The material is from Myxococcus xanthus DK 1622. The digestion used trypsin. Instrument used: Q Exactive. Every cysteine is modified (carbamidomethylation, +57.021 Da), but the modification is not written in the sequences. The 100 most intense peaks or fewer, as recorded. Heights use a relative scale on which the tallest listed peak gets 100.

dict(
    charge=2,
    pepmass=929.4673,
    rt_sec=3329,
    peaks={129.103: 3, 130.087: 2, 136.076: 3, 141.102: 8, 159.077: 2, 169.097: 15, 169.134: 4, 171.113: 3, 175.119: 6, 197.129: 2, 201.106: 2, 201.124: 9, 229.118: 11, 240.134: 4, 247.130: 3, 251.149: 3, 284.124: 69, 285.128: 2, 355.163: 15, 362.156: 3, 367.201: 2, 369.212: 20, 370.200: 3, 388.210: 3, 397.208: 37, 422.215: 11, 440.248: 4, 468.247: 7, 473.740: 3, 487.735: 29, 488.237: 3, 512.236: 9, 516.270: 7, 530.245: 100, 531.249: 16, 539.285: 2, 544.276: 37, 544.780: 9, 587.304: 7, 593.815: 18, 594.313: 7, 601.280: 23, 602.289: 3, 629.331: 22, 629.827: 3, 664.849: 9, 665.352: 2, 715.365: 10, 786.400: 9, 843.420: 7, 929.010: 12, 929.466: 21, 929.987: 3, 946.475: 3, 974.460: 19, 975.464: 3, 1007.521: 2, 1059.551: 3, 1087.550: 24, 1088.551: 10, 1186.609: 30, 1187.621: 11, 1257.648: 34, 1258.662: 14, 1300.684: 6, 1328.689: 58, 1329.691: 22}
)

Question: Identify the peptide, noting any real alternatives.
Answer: HLHQAQAGMLVAAPADLD [99%]

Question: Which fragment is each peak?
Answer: internal AP-CO 141.10, internal AP 169.10, internal VA 171.11, y2-H2O 229.12, internal AAP 240.13, y2 247.13, b2 251.15, internal PAD 284.12, internal PAD iso1 285.13, internal APAD 355.16, y3 362.16, b3-H2O 370.20, b3 388.21, internal PADL 397.21, b9 2+ 487.74, b9 2+ iso1 488.24, y5-H2O 512.24, b4 516.27, y5 530.25, y5 iso1 531.25, b10 2+ 544.28, b10 2+ iso1 544.78, b5 587.30, b11 2+ 593.82, b11 2+ iso1 594.31, y6 601.28, b12 2+ 629.33, b13 2+ 664.85, b13 2+ iso1 665.35, b6 715.37, b7 786.40, b8 843.42, parent 2+ 929.47, b9 974.46, b9 iso1 975.46, a10 1059.55, b10 1087.55, b10 iso1 1088.55, b11 1186.61, b11 iso1 1187.62, b12 1257.65, b12 iso1 1258.66, b13 1328.69, b13 iso1 1329.69

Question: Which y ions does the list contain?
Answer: y2, y3, y5 and y6.

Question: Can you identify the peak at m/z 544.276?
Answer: m/z 544.276, ion b10 2+, the first 10 residues (HLHQAQAGML), charge 2+.

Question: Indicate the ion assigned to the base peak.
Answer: mz=530.245; ion=y5; description=the last 5 residues (PADLD), charge 1+